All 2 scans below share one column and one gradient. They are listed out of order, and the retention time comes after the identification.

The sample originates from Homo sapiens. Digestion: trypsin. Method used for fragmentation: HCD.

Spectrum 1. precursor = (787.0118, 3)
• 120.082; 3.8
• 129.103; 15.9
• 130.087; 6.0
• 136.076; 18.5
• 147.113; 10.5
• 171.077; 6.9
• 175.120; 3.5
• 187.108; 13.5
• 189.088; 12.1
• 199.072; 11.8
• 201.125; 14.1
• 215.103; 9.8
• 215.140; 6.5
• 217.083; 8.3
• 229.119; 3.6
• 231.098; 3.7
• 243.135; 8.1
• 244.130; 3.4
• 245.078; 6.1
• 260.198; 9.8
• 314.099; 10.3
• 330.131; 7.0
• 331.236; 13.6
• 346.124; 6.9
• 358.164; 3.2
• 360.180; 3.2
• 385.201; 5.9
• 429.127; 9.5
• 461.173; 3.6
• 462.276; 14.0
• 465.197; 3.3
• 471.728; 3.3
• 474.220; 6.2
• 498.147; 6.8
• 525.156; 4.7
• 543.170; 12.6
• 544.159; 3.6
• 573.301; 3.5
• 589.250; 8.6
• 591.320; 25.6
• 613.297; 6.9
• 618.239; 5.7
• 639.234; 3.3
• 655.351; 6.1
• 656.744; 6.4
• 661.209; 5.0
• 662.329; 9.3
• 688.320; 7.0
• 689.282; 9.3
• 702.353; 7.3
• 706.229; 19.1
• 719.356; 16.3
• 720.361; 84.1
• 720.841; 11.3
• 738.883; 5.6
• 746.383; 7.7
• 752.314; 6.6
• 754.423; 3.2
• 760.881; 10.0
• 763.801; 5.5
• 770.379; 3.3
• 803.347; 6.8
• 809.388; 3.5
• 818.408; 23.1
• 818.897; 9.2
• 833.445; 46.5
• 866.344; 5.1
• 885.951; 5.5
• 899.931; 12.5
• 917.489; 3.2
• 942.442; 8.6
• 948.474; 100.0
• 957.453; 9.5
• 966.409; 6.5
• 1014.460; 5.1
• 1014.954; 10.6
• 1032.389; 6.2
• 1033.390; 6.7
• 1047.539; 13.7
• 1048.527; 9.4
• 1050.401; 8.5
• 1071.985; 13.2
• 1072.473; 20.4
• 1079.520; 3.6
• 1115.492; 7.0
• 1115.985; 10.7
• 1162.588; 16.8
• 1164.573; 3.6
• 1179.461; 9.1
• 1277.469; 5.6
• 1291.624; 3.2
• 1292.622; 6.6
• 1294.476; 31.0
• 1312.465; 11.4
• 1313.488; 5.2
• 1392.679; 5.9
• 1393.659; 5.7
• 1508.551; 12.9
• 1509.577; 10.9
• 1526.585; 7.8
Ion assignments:
y1+ +K	147.113
y2+ +L	260.198
y3+ +A	331.236
y4+ +M	462.276
y5+ +E	591.320
y6+ +E	720.361
y7+ +I	833.445
y8+ +D	948.474
y9+ +V	1047.539
y10+ +D	1162.588
y11+ +E	1291.624
y12+ +T	1392.679
y13++ +K	760.881
y14++ +D	818.408
y15++ +Y	899.931
y17++ +DN	1014.460
y18++ +D	1071.985
y19++ +S	1115.492
b2+ +ES	217.083
b11+	1312.465
b11++	656.744
b13+ +VD	1526.585
b13++	763.801
b18++	1050.401
y1-H2O+	129.103
y1-NH3+	130.087
y5-H2O+	573.301
y6-H2O+	702.353
y12-NH3++	688.320
y14-H2O++	809.388
b2-H2O+	199.072
b3-H2O+	314.099
b4-H2O+	429.127
b5-H2O+	543.170
b5-NH3+	544.159
b6-H2O+	706.229
b10-H2O+	1179.461
b11-H2O+	1294.476
b13-H2O+	1508.551
b13-NH3+	1509.577
a2+	189.088
internal DV-CO	187.108
internal DI-CO	201.125
internal DV	215.103
internal IE-CO	215.140
internal DI	229.119
internal TE	231.098
internal IE	243.135
internal DK	244.130
internal ED	245.078
internal DVD	330.131
internal TED	346.124
internal DIE	358.164
internal EEMA	461.173
internal DKTE	474.220
immonium Y	136.076
y17++ M+1	1014.954
y19++ M+1	1115.985
Top hit: ESDDNYDKTEDVDIEEMALK (prob. 99%)
RT (min): 37.5

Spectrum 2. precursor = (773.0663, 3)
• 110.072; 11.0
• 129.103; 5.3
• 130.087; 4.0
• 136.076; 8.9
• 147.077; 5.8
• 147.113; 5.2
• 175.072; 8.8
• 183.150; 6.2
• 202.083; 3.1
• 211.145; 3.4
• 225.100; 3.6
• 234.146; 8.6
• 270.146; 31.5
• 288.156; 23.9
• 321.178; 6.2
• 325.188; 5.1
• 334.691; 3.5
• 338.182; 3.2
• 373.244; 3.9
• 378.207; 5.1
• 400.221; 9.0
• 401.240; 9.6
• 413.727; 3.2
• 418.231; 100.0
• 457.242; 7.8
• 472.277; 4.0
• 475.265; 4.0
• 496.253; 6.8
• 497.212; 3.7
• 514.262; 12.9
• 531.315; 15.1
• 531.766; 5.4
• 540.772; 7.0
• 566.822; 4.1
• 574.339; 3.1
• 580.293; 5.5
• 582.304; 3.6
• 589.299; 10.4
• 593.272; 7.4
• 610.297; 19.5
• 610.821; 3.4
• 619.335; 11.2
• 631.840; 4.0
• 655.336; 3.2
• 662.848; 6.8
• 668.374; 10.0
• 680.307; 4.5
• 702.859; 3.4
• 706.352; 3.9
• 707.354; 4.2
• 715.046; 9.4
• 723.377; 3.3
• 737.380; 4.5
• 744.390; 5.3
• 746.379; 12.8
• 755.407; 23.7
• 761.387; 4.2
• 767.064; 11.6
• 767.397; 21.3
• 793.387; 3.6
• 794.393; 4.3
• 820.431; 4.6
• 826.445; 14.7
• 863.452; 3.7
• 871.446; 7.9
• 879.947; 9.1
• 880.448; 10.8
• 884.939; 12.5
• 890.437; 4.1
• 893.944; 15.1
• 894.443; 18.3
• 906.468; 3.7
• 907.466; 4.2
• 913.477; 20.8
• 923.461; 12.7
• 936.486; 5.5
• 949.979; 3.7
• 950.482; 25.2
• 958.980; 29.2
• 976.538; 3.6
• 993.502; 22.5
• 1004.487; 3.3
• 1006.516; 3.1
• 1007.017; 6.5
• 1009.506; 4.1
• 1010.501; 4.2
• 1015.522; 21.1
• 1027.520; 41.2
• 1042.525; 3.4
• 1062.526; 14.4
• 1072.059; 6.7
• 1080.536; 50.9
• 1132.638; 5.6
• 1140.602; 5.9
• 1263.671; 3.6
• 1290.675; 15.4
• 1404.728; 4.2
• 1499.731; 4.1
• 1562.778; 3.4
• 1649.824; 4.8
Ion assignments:
y1+ +K	147.113
y2+ +S	234.146
y3+ +S	321.178
y4+ +P	418.231
y5+ +I	531.315
y6+ +H	668.374
y6++	334.691
y7+ +S	755.407
y7++	378.207
y8+ +A	826.445
y8++	413.727
y9+ +S	913.477
y9++	457.242
y10+ +N	1027.520
y10++	514.262
y11+ +I	1140.602
y12++ +P	619.335
y13++ +S	662.848
y16++ +RYD	879.947
y17++ +S	923.461
y18++ +A	958.980
y19++ +L	1015.522
y20++ +L	1072.059
y20+++	715.046
b2+ +SS	175.072
b3+ +L	288.156
b4+ +L	401.240
b5+ +A	472.277
b9+	993.502
b10+ +S	1080.536
b10++	540.772
b11++ +P	589.299
b12+ +I	1290.675
b13+ +N	1404.728
b13++	702.859
b14++ +S	746.379
b15+ +A	1562.778
b16+ +S	1649.824
b17++ +H	893.944
b18++ +I	950.482
b20++ +PS	1042.525
y1-H2O+	129.103
y1-NH3+	130.087
y4-H2O+	400.221
y10-H2O+	1009.506
y10-NH3+	1010.501
y12-NH3++	610.821
y15-NH3++	793.387
y18-H2O++	949.979
y19-H2O++	1006.516
y19-NH3++	1007.017
b3-H2O+	270.146
b10-H2O+	1062.526
b10-H2O++	531.766
b11-H2O++	580.293
b17-H2O++	884.939
a2+	147.077
a4+	373.244
precursor-H2O+++	767.064
precursor-NH3+++	767.397
internal PI-CO	183.150
internal NS	202.083
internal PI	211.145
internal SH	225.100
internal PIN	325.188
internal SHI	338.182
immonium H	110.072
immonium Y	136.076
y16++ M+1	880.448
b17++ M+1	894.443
Top hit: SSLLASRYDSPINSASHIPSSK (prob. 99%)
RT (min): 33.2